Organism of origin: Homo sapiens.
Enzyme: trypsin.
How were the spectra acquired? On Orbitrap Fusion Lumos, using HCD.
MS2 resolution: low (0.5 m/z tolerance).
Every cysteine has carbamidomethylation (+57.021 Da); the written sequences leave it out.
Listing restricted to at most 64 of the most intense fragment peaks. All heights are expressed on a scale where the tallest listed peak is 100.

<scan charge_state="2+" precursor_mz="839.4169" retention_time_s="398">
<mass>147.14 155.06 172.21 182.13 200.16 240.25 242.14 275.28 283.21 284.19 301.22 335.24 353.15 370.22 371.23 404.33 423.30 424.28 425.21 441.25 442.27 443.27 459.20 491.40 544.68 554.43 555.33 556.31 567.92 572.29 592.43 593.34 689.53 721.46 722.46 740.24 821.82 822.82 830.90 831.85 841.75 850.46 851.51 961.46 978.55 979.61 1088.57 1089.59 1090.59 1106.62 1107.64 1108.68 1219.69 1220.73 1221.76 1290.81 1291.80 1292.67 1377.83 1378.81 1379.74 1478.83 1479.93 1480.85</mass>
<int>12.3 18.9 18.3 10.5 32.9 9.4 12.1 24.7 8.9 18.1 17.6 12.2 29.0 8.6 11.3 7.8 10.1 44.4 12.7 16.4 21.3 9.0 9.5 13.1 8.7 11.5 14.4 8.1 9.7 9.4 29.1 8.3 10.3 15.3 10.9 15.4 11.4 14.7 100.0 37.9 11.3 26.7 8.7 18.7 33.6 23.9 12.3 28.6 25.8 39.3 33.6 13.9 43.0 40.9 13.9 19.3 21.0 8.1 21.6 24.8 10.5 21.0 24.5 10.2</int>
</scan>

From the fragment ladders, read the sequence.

Taking the precursor at m/z 839.4169 with its charge of 2+, we get a neutral mass of 1676.819 Da.

y series, C-terminal end first, starting from the mass of water plus a proton (19.018):
y1 147.14: +128.12 = K/Q
y2 275.28: +128.14 = K/Q
y3 404.33: +129.05 = E
y4 491.40: +87.07 = S
y5 592.43: +101.03 = T
y6 721.46: +129.03 = E
y7 850.46: +129.00 = E
y8 978.55: +128.09 = K/Q
y9 1106.62: +128.07 = K/Q
y10 1219.69: +113.07 = L/I
y11 1290.81: +71.12 = A
y12 1377.83: +87.02 = S
y13 1478.83: +101.00 = T
Gap between the last y ion and the whole peptide (MH+): 199.00 = a gap that may be A + K/Q (this step gives no order)

Start at 1.007 (a proton) and follow the b series from the N-terminus:
b2 200.16: +199.15 = a gap that may be A + K/Q (this step gives no order)
b3 301.22: +101.06 = T
b5 459.20: +157.98 = a gap that may be A + S, or G + T (this step gives no order)
b6 572.29: +113.09 = L/I

Combined: {199.15}TSAL(K/Q)(K/Q)EETSE(K/Q)(K/Q). These steps give only the mass of each gap. Read L as L or I.

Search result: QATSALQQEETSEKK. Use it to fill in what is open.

199.15: QA, 199.096 by calculation
The peptide's calculated mass is 1676.822 Da.

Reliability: confident, 99%
Fragment matches:
m/z 147.14: y1+
m/z 172.21: a2+
m/z 182.13: b2-H2O+
m/z 200.16: b2+
m/z 275.28: y2+
m/z 283.21: b3-H2O+
m/z 284.19: b3-NH3+
m/z 301.22: b3+
m/z 370.22: b4-H2O+
m/z 371.23: b4-NH3+
m/z 404.33: y3+
m/z 441.25: b5-H2O+
m/z 442.27: b5-NH3+
m/z 459.20: b5+
m/z 491.40: y4+
m/z 554.43: b6-H2O+
m/z 555.33: b6-NH3+
m/z 572.29: b6+
m/z 592.43: y5+
m/z 593.34: y5+ 13C
m/z 689.53: y12++
m/z 721.46: y6+
m/z 740.24: y13++
m/z 830.90: precursor-H2O++
m/z 850.46: y7+
m/z 851.51: y7+ 13C
m/z 978.55: y8+
m/z 979.61: y8+ 13C
m/z 1088.57: y9-H2O+
m/z 1089.59: y9-NH3+
m/z 1106.62: y9+
m/z 1107.64: y9+ 13C
m/z 1219.69: y10+
m/z 1220.73: y10+ 13C
m/z 1290.81: y11+
m/z 1377.83: y12+
m/z 1478.83: y13+